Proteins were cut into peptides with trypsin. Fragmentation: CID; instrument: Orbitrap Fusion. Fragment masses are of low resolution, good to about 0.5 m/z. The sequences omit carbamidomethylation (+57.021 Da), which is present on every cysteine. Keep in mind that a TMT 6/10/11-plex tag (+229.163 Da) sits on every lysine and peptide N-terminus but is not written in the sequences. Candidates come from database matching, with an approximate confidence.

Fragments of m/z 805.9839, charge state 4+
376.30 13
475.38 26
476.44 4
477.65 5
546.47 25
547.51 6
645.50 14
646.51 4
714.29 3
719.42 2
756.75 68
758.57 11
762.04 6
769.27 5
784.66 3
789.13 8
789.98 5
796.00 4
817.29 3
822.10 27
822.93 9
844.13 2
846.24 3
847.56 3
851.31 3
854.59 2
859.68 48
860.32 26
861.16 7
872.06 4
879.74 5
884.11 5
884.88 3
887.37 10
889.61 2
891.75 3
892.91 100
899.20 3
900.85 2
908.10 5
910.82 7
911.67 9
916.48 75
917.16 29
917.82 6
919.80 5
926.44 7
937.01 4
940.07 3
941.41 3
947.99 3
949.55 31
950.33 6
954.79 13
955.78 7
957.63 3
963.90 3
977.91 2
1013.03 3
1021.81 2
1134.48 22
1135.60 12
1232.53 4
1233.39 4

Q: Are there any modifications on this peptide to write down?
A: Nope.

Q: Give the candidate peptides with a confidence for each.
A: FKDKDFALDVSANQPVLVAVK - 0.99

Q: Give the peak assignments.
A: {"376.30": "y1", "475.38": "y2", "476.44": "y2 iso1", "546.47": "y3", "547.51": "y3 iso1", "645.50": "y4", "646.51": "y4 iso1", "756.75": "b14^3", "758.57": "y5", "789.13": "b15^3", "822.10": "b16^3", "859.68": "b17^3", "892.91": "b18^3", "916.48": "b19^3", "954.79": "y7", "955.78": "y7 iso1", "1134.48": "b14^2"}

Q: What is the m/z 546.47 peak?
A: The ion y3 gives the peak at m/z 546.47; it corresponds to the last 3 residues (AVK), charge 1+.

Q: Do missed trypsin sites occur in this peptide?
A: 2, on the C-terminal side of K2 and K4.

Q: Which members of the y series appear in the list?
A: y1, y2, y3, y4, y5 and y7.